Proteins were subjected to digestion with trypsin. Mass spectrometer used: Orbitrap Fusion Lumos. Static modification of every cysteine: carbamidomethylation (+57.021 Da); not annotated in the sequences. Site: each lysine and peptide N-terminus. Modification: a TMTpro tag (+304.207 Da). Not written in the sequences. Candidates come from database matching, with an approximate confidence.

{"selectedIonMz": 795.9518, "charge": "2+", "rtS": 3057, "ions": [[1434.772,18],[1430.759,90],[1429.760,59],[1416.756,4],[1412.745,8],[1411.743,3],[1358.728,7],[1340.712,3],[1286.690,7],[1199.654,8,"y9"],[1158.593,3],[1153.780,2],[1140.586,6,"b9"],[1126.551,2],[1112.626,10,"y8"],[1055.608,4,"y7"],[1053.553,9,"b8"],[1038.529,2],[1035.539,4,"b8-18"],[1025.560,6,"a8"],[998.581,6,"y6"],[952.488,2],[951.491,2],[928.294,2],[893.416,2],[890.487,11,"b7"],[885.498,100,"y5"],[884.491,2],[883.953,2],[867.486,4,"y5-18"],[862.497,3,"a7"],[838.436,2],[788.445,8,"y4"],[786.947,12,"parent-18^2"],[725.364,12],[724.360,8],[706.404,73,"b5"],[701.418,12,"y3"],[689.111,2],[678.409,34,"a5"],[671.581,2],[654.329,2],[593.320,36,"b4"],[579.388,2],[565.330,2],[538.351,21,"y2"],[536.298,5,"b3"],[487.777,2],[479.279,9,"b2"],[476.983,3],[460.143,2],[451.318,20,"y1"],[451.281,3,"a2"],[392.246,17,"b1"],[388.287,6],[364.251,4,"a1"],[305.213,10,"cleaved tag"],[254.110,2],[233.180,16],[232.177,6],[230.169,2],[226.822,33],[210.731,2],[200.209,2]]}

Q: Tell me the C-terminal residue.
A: Lysine [K].

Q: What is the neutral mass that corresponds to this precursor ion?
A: 1589.889 Da, obtained as 2 × (m/z − 1.00728).

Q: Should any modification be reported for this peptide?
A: The answer is no.

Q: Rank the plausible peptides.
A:
* SSGGLPSYSK	99%

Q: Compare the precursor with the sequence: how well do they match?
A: Theory gives m/z 795.9528; the error is then -1.2 ppm.